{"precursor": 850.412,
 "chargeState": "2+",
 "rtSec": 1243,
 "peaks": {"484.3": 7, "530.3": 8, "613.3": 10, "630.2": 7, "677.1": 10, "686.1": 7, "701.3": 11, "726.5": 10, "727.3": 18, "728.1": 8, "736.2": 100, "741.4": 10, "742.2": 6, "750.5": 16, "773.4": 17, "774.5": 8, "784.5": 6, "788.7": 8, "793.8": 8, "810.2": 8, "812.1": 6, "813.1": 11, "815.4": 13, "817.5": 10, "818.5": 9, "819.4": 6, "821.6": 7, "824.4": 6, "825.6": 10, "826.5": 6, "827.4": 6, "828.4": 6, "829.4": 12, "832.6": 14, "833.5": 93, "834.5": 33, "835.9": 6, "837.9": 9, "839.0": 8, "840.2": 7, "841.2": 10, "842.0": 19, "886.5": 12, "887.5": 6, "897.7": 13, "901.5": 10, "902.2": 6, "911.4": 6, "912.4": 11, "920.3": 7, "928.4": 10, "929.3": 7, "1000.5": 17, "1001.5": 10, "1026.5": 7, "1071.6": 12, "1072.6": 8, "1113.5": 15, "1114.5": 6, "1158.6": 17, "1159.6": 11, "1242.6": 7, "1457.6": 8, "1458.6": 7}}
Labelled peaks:
484.3,y4
613.3,y5 +E
726.5,y6 +I
912.4,y8 +GE
1026.5,y9 +N
1113.5,y10 +S
1242.6,y11 +E
750.5,y13²⁺ +EQ
841.2,precursor-H2O²⁺
1114.5,y10 13C
Best hit: SLEQESNGEIEHVTK
Est. probability: 0.99
Cleavages seen: 8 of 14 | From protein: Condensin-2 complex subunit D3 (NCAPD3, P42695) | Specificity: one end was not made by the enzyme | Residues the ladder does not order: S1-L2, E3-Q4, G8-E9, H12-K15

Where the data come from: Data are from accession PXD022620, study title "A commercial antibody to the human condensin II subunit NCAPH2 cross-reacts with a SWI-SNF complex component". Origin (species): Homo sapiens. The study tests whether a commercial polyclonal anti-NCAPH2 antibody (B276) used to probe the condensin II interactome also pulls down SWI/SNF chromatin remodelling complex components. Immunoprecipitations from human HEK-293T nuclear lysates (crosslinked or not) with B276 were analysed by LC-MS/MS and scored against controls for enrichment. Conditions of this sample: extract: on-bead tryptic digest of immunoprecipitate; method: Orbitrap Fusion Lumos, 50 cm C18 column. The digesting enzyme was trypsin. The spectra were recorded with CID fragmentation. Fragment masses are of low resolution, good to about 0.5 m/z.